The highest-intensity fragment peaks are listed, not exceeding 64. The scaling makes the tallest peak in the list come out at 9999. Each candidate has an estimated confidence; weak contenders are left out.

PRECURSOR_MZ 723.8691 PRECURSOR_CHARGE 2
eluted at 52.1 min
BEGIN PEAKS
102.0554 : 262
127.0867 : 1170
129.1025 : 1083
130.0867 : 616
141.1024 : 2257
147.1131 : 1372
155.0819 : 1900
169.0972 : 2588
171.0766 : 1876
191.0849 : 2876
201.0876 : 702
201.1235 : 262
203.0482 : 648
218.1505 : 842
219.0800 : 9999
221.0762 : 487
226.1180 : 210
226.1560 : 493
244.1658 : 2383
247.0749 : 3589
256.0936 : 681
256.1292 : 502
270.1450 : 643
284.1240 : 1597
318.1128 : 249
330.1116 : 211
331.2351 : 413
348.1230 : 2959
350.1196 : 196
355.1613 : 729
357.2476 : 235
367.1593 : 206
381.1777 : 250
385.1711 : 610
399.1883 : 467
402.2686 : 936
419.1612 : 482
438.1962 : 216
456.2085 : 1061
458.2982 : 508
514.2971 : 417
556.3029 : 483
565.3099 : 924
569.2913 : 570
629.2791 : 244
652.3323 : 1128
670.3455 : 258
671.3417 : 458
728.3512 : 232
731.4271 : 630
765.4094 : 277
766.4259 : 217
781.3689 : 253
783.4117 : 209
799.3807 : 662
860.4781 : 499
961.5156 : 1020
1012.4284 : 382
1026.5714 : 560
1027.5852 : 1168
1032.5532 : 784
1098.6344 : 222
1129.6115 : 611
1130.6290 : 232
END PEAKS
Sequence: DMAPATETEVALAK 99%
Modifications: none
Formula: C61H103N15O23S
Precursor mass error: +11.4 ppm
Intensity explained: 42%
Cleavages seen: 10 of 13
Source protein: Microtubule-associated protein (MAP4, A0ABI8AQJ9)
Position in protein: 266-279
Measured neutral mass: 1445.724 Da
Peak annotations: 147.1131 (y1) | 218.1505 (y2) | 331.2351 (y3) | 402.2686 (y4) | 731.4271 (y7) | 860.4781 (y8) | 961.5156 (y9) | 1032.5532 (y10) | 1129.6115 (y11) | 565.3099 (y11++) | 247.0749 (b2) | 318.1128 (b3) | 129.1025 (y1-H2O) | 130.0867 (y1-NH3) | 201.1235 (y2-NH3) | 556.3029 (y11-H2O++) | 219.0800 (a2) | 270.1450 (internal PAT) | 399.1883 (internal PATE) | 629.2791 (internal PATETE) | 102.0554 (immonium E)
Apparently also in the isolation window: M[Oxidation]AEAPASEAITLPK, charge 2, m/z 722.87; its peaks: 244.1658 (y2) | 348.1230 (b3) | 357.2476 (y3) | 419.1612 (b4) | 458.2982 (y4)

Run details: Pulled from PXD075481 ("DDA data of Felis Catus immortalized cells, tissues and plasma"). Material from Felis catus was analysed. Tissue homogenized in 8 M urea, reduced (TCEP), alkylated (iodoacetamide), trypsin digested, C18 cleaned; nanoLC DDA on Q Exactive HF, mostly 4 h gradients, three replicate runs per tissue. The sample: material: brain tissue; health: healthy. The proteins had been digested by trypsin. MS instrument: Q Exactive HF | fragmentation: HCD.